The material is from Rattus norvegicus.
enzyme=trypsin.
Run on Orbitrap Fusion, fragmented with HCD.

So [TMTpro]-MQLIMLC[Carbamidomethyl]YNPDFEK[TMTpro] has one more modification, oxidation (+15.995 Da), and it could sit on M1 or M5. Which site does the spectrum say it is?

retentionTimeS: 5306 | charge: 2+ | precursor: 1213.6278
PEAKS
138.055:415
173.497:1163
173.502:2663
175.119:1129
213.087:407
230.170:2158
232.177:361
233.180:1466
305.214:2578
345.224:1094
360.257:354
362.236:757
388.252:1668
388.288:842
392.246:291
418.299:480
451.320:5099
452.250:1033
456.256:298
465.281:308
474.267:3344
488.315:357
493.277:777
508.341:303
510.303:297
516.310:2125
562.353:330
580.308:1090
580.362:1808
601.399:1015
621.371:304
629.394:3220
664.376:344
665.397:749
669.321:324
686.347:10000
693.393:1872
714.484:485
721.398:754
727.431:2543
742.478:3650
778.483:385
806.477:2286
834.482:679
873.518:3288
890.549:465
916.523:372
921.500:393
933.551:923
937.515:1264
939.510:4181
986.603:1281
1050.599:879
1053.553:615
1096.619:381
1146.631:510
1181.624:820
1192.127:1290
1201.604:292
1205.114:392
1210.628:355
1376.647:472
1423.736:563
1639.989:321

M1 accounts for b2 at 580.308, b3 at 693.393 and b4 at 806.477, which M5 cannot do. The site is M1, that is, [TMTpro]-M[Oxidation]QLIMLC[Carbamidomethyl]YNPDFEK[TMTpro].

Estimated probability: 99%
Annotation: 305.214 is cleaved tag, 451.320 is y1, 452.250 is b1, 516.310 is b2-CH4SO, 562.353 is y2-H2O, 580.308 is b2, 580.362 is y2, 629.394 is b3-CH4SO, 665.397 is a3, 693.393 is b3, 727.431 is y3, 742.478 is b4-CH4SO, 778.483 is a4, 806.477 is b4, 873.518 is b5-CH4SO, 921.500 is y5-H2O, 937.515 is b5, 939.510 is y5, 986.603 is b6-CH4SO, 1050.599 is b6, 1053.553 is y6, 1146.631 is b7-CH4SO, 1181.624 is precursor-CH4SO++, 1205.114 is precursor-NH3++, 1210.628 is b7, 1376.647 is y8, 1423.736 is b9-CH4SO